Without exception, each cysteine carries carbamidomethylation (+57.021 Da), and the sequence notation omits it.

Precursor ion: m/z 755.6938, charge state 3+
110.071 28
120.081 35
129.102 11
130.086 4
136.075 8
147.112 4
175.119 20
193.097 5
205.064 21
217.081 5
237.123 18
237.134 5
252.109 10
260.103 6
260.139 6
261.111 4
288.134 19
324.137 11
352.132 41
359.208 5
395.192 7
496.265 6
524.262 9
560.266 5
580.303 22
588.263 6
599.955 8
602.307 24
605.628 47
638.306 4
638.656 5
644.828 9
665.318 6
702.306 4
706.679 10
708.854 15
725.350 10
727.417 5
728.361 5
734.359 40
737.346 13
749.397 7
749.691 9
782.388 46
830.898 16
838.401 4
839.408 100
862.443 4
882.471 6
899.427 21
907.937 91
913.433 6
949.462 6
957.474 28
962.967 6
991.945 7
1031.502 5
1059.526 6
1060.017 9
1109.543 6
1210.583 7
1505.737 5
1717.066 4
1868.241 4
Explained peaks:
- 175.119: y1
- 602.307: y5
- 580.303: y10 2+
- 644.828: y11 2+
- 708.854: y12 2+
- 782.388: y13 2+
- 839.408: y14 2+
- 907.937: y15 2+
- 957.474: y16 2+
- 1059.526: y18 2+
- 706.679: y18 3+
- 205.064: b2
- 352.132: b3
- 588.263: b5
- 702.306: b6
- 830.898: y14-NH3 2+
- 899.427: y15-NH3 2+
- 288.134: b3-CH4SO
- 524.262: b5-CH4SO
- 638.306: b6-CH4SO
- 913.433: b8-CH4SO
- 324.137: a3
- 560.266: a5
- 734.359: parent-CH4SO 3+
- 749.691: parent-H2O 3+
- 217.081: internal ES
- 237.134: internal VH
- 252.109: internal HN
- 110.071: imm. H
- 120.081: imm. F
Rank 1: M(ox)GFVHNFQESNSLRPVACR
Confidence: high
PTMs: oxidation on M1; Molecular formula: C96H149N31O29S2; Calculated mass: 2264.0579 Da; Precursor mass error: +0.7 ppm; Share of listed intensity explained: 72%; Bond coverage: 11 of 18; Protein's organism: Homo sapiens; Measured neutral mass: 2264.060 Da

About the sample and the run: Species sampled: Homo sapiens. Conditions of this sample: clinical group: histologically normal; time: adult; material: platelets; extract: SDS-PAGE gel protein fractionation; method: gel fractionation, LTQ Orbitrap Elite; fraction: 08. Proteolysis: trypsin. Acquired with HCD fragmentation.